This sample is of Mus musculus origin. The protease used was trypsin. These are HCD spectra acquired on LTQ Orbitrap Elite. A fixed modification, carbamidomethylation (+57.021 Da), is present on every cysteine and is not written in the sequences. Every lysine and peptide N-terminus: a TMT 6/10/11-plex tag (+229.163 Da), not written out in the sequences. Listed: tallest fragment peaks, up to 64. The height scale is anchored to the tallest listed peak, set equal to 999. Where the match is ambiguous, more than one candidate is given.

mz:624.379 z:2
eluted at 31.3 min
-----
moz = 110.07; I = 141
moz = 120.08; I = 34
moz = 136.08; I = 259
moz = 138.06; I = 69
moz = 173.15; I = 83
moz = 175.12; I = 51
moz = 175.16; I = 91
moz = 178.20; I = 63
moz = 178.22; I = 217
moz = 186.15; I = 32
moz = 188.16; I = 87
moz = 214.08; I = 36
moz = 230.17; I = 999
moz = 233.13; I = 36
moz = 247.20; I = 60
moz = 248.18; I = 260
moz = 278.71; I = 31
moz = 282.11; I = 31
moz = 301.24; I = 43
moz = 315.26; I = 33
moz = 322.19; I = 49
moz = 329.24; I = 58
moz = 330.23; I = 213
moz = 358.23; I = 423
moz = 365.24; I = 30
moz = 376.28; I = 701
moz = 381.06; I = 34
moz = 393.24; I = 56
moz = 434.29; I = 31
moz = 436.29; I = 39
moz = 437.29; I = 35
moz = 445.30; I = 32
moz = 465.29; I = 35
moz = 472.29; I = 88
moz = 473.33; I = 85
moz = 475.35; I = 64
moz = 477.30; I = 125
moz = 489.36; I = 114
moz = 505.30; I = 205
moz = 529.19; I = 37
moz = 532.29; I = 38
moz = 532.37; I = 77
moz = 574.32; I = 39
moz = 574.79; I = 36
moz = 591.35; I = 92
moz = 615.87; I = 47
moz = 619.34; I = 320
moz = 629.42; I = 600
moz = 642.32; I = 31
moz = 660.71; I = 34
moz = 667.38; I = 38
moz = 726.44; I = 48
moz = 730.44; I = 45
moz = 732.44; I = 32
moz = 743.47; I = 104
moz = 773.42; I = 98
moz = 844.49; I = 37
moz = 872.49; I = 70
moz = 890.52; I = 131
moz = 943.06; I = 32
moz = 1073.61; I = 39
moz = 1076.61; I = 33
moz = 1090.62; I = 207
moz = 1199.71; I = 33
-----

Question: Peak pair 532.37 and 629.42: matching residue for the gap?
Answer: The gap is 97.05, which matches proline (P), residue mass 97.05.

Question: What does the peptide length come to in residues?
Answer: 7 amino acid residues.

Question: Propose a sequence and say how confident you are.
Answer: QFNPGVK
Match probability: 0.99
Competing matches: -

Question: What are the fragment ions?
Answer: cleaved tag 230.17, y1+ 376.28, y4+ 629.42, b1+ 358.23, b3+ 619.34, a1+ 330.23, b2+ 505.30, y6+ 890.52, a2+ 477.30, y5+ 743.47, b5+ 773.42, a3+ 591.35, y3+ 532.37, b6+ 872.49, y2+ 475.35, y5-NH3+ 726.44, p-NH3++ 615.87, a6+ 844.49, imm F 120.08